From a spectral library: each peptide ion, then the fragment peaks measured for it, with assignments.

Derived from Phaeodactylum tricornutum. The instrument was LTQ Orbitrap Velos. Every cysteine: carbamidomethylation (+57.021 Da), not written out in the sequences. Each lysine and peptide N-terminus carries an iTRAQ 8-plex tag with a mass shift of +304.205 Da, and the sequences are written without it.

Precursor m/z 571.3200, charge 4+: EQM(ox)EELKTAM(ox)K
102.054(25) <E immonium>
110.071(11)
141.094(18)
141.102(18)
144.506(10)
145.110(12)
150.321(10)
153.110(19)
157.097(27)
158.081(48)
159.104(44)
160.088(22)
161.111(53)
162.094(26)
162.114(65)
163.098(40)
174.207(10)
183.493(10)
201.183(54)
213.086(11)
219.193(87)
221.193(39)
234.980(11)
259.092(16)
267.681(11) <y2-CH4SO++>
274.258(10)
277.086(13)
281.659(21)
299.679(21) <y2++>
305.203(20)
305.215(24) <whole tag>
319.371(10)
321.686(11)
322.222(10)
335.198(13) <y3++>
344.188(12)
346.171(17)
355.176(47)
380.940(25)
388.288(13)
398.950(36)
418.956(14)
419.696(13)
434.253(80) <b1>
436.887(18)
451.313(57) <y1>
477.610(14)
483.606(14)
484.216(13)
494.929(17)
505.295(39)
513.768(30)
516.342(14)
534.353(57) <y2-CH4SO>
536.097(10)
537.955(67)
538.324(20)
546.563(14)
551.064(12)
555.315(37) <parent-CH4SO++++>
561.306(12)
562.311(100) <b2>
563.156(11)
565.966(12)
566.813(11) <parent-H2O++++>
598.349(88) <y2>
601.870(73) <y5++>
605.310(11)
605.389(17) <y3-CH4SO>
626.412(37) <y6-CH4SO++>
631.383(13)
650.112(11)
658.411(55) <y6++>
669.388(52) <y3>
671.060(11)
687.368(26)
706.437(18) <y4-CH4SO>
709.346(35) <b3>
722.933(32) <y7++>
755.457(12) <y8-CH4SO++>
756.910(55) <b7++>
770.435(55) <y4>
787.454(27) <y8++>
796.419(12)
807.437(11) <b8++>
838.386(23) <b4>
860.974(14) <y9++>
890.978(10)
913.669(12)
935.384(11)
967.428(51) <b5>
1026.536(21)
1056.518(10)
1242.778(11)
1740.586(13)
1859.987(21)
1882.104(14)
1926.872(16)
1956.931(13)
1962.417(14)
Est. probability: 0.99

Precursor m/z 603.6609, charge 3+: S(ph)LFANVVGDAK
110.071(2)
129.102(4) <internal VG-CO>
136.076(3)
139.087(4)
141.066(4)
141.103(2)
143.109(3)
145.101(6)
145.110(2)
147.110(4)
149.116(4)
157.097(4) <internal VG>
159.104(2)
169.096(2)
171.149(3)
175.118(4)
186.087(9) <internal AN>
186.124(5) <internal NV-CO>
197.021(2)
201.183(12)
203.184(4)
205.190(4)
214.119(3) <internal NV>
219.194(19)
221.194(8)
223.201(4)
240.133(6)
244.266(2)
272.124(5) <internal VGD>
303.698(3)
305.205(4)
305.215(2) <whole tag>
317.696(4)
352.685(2)
353.214(8)
366.683(6)
374.228(6)
387.726(4)
392.239(3)
397.238(2) <y5++>
402.201(4)
410.234(10)
418.291(2)
420.532(2)
436.712(4)
437.261(3)
441.988(2)
450.317(2)
451.316(31) <y1>
452.273(3)
458.206(3)
459.769(16)
473.284(2)
476.216(5)
486.794(3)
487.315(21) <b2-H3PO4>
508.255(3)
508.759(15)
512.287(3)
522.352(33) <y2>
534.941(2)
545.305(8)
569.631(8)
574.380(3)
576.354(2)
585.287(3) <b2>
606.390(3)
619.379(2) <y3-H2O>
624.370(3)
634.384(29) <b3-H3PO4>
637.378(19) <y3>
646.369(2)
652.359(9)
658.388(5)
693.400(5)
694.401(100) <y4>
705.421(15) <b4-H3PO4>
705.893(3)
731.362(3)
732.362(21) <b3>
751.425(2)
791.469(5)
793.469(31) <y5>
802.411(2)
803.399(14) <b4>
804.382(2)
818.462(3)
819.463(63) <b5-H3PO4>
826.142(2)
869.486(2)
890.537(7)
892.556(3)
916.440(3)
917.441(53) <b5>
918.532(34) <b6-H3PO4>
1016.509(25) <b6>
1207.322(2)
1287.065(2)
1546.639(2)
1817.558(3)
Est. probability: 0.99

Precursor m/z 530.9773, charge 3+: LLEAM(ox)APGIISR
102.055(5) <E immonium>
111.080(2)
127.087(3) <internal PG-CO>
129.102(1)
138.055(5)
139.087(1)
141.102(2)
149.116(1)
155.082(9) <internal PG>
157.097(2)
161.111(1)
166.053(2)
175.119(6) <y1>
191.085(5) <internal AM(ox)-CO>
201.086(1) <internal EA>
201.183(2)
202.053(2)
203.183(2)
219.080(8) <internal AM(ox)>
219.194(3)
221.194(1)
240.171(2)
243.134(3) <internal LE>
245.125(2) <y2-NH3>
262.151(4) <y2>
266.193(2)
268.165(8) <internal PGI>
290.116(1) <internal AM(ox)A>
305.203(1)
305.216(2) <whole tag>
314.173(1) <internal LEA>
321.700(22) <y6++>
330.113(3) <internal EAM(ox)-H2O>
330.714(9)
339.204(1) <internal APGI>
343.228(1)
348.122(3) <internal EAM(ox)>
353.255(2)
358.207(2) <y3-NH3>
366.232(7)
375.235(9) <y3>
381.249(1) <internal PGII>
390.300(2) <a1>
399.240(1)
417.291(1)
418.293(31) <b1>
429.272(5)
439.749(1)
488.318(5) <y4>
503.384(3) <a2>
503.640(2)
509.644(8) <parent-CH4SO+++>
509.978(9) <parent-CH4SO+++ M+1>
545.340(26) <y5>
548.367(2)
624.383(2) <y6-H2O>
625.364(4) <y6-NH3>
632.424(4) <a3>
642.393(100) <y6>
659.414(2)
660.421(42) <b3>
695.421(1) <y7-H2O>
696.405(1) <y7-NH3>
703.465(2) <a4>
713.430(31) <y7>
723.414(2)
730.458(2)
731.458(37) <b4>
796.469(8) <y8-CH4SO>
814.496(4) <b5-CH4SO>
847.487(1)
860.467(5) <y8>
867.504(4) <y9-CH4SO>
878.493(13) <b5>
885.534(2) <b6-CH4SO>
931.506(3) <y9>
949.529(4) <b6>
996.552(1) <y10-CH4SO>
Est. probability: 0.99

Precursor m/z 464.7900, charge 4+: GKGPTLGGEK
102.055(16) <E immonium>
110.071(6)
136.076(10)
141.066(7)
141.093(10)
141.102(13)
143.099(5)
145.101(7)
145.109(6)
147.106(9)
147.111(6)
153.105(5)
153.110(18)
157.097(46)
158.081(42)
159.076(9) <internal GE-CO>
159.104(29)
160.088(19)
161.110(48)
162.095(23)
162.114(53)
163.098(33)
163.111(12)
165.118(9)
171.113(9) <internal LG>
174.131(8)
175.119(15)
181.098(5)
181.635(5)
187.071(14) <internal GE>
191.121(5)
201.183(34)
203.183(14)
219.194(51)
221.194(18)
228.134(5) <internal LGG>
238.119(8)
244.092(6) <internal GGE>
258.145(8)
281.677(7) <y2-H2O++>
284.523(9)
290.683(5) <y2++>
304.212(19)
305.203(9)
322.230(10)
335.222(7)
338.549(6)
341.226(6)
344.163(5)
344.552(18)
350.556(18)
362.232(8) <b1>
369.259(6)
372.915(19)
376.248(7)
388.286(6)
397.770(39) <b2++>
404.244(5) <y5++>
425.774(5)
426.280(95) <b3++>
430.910(7)
449.257(6)
451.316(99) <y1>
456.281(5)
500.260(7)
503.315(27)
511.333(22)
516.325(89) <b5-H2O++>
525.329(100) <b5++>
539.314(11)
542.326(17)
554.835(9)
559.860(6)
562.349(14) <y2-H2O>
567.873(24)
572.867(11) <b6-H2O++>
580.359(20) <y2>
581.871(27) <b6++>
585.334(7)
610.382(22) <b7++>
613.875(5)
614.371(8)
615.874(8)
621.874(7)
622.378(9)
623.878(12)
624.380(15)
633.388(5)
637.380(36) <y3>
638.894(25) <b8++>
652.393(5)
676.392(8) <y4-H2O>
694.402(86) <y4>
703.416(6) <b9++>
727.435(5)
745.449(5)
781.439(10)
807.487(6) <y5>
1084.646(6)
1860.007(5)
Est. probability: 0.99

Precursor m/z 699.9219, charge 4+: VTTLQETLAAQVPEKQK
101.071(6) <Q immonium>
109.770(3)
145.109(4)
147.110(4)
187.144(3)
200.104(7) <internal AQ>
200.140(5)
201.183(7)
203.184(6)
219.194(13)
221.194(8)
223.201(3)
258.109(6) <internal QE>
258.658(3)
271.141(12) <internal AAQ>
272.172(7)
273.444(3)
294.686(4)
341.145(7) <internal QET-H2O>
351.227(7)
359.155(3) <internal QET>
360.233(5)
385.254(4)
386.621(3)
404.275(14) <b1>
413.259(7) <y5+++>
416.809(2)
418.293(4)
424.262(3)
451.314(7) <y1>
488.783(15)
497.643(3)
501.307(3)
505.326(8) <b2>
506.342(5) <y3++>
528.840(2)
530.301(22)
539.307(18)
562.347(4) <y2-NH3>
570.860(4) <y4++>
572.850(5)
576.399(3)
579.372(5) <y2>
586.843(18)
588.363(13) <b3-H2O>
596.347(4)
596.811(2)
606.374(19) <b3>
618.887(11)
619.386(100) <y5++>
631.374(5)
650.399(56)
651.055(3)
659.405(12) <internal PEK>
668.922(23) <y6++>
687.400(5)
719.456(24) <b4>
723.942(3) <y7-H2O++>
724.438(8) <y7-NH3++>
732.952(15) <y7++>
766.561(2)
767.972(3)
768.468(38) <y8++>
780.957(2)
795.470(3) <y9-NH3++>
803.483(4)
803.987(42) <y9++>
847.518(17) <b5>
847.706(3)
860.530(8) <y10++>
882.498(4)
911.057(4) <y11++>
911.554(9) <y11++ M+1>
933.566(10)
968.007(2)
975.573(4) <y12++>
976.561(16) <b6>
995.584(4)
1012.413(3)
1017.589(4)
1019.589(4)
1020.580(3)
1027.640(2)
1059.598(19) <b7-H2O>
1077.608(17) <b7>
1093.576(4)
1190.687(4) <b8>
1231.723(4)
1237.765(24) <y5>
1261.720(4) <b9>
1317.748(3)
1336.794(3)
1390.870(3)
1789.788(3)
1805.013(3)
1817.705(5)
1826.244(2)
1859.845(4)
1903.989(2)
1962.634(7)
Est. probability: 0.99

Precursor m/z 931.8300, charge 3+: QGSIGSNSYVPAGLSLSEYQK
109.254(2)
136.076(29) <Y immonium>
153.609(2)
156.567(3)
169.097(5) <internal PA>
175.119(5)
198.530(3)
219.194(9)
221.194(3)
226.118(13) <internal PAG>
238.077(2)
273.104(2)
273.618(4)
311.208(8)
339.202(10) <internal PAGL>
375.493(2)
408.224(8)
426.234(8) <internal PAGLS>
433.265(3) <b1>
451.313(12) <y1>
491.266(2)
508.337(3)
509.265(16)
518.270(18)
521.308(5)
539.323(3) <internal PAGLSL>
559.234(3)
562.352(3) <y2-NH3>
568.285(3)
577.324(4) <b3>
579.328(2)
579.373(9) <y2>
579.824(3) <y7++>
581.134(4)
590.796(11)
599.804(3)
649.338(7)
658.303(3)
679.377(11)
690.404(9) <b4>
718.833(3)
725.752(2)
729.337(4)
739.909(5) <y11-H2O++>
741.812(2)
742.437(20) <y3>
747.436(3) <b5>
748.414(4)
748.914(51) <y11++>
801.444(4)
802.369(15)
806.500(3)
818.431(3)
834.461(4) <b6>
871.479(15) <y4>
873.105(2)
889.414(4)
904.475(3)
905.572(4)
910.480(21)
916.476(2)
925.812(4)
926.711(4)
934.105(3)
940.437(3)
948.505(4) <b7>
958.513(35) <y5>
996.536(4)
1017.524(17) <b8-H2O>
1026.828(3)
1035.533(20) <b8>
1043.586(2)
1045.485(5)
1046.502(5)
1071.596(14) <y6>
1152.523(2)
1158.626(20) <y7>
1198.597(37) <b9>
1202.109(3)
1203.742(3)
1214.132(3)
1245.117(6)
1269.671(4) <a10>
1271.705(4) <y8>
1280.621(3)
1288.660(4)
1296.669(5)
1297.665(100) <b10>
1328.729(11) <y9>
1358.744(3)
1381.355(2)
1436.679(7)
1465.750(4) <b12>
1479.817(3)
1496.823(62) <y11>
1768.057(3)
1769.320(3)
1817.620(8)
1859.909(5)
1962.429(4)
Est. probability: 0.99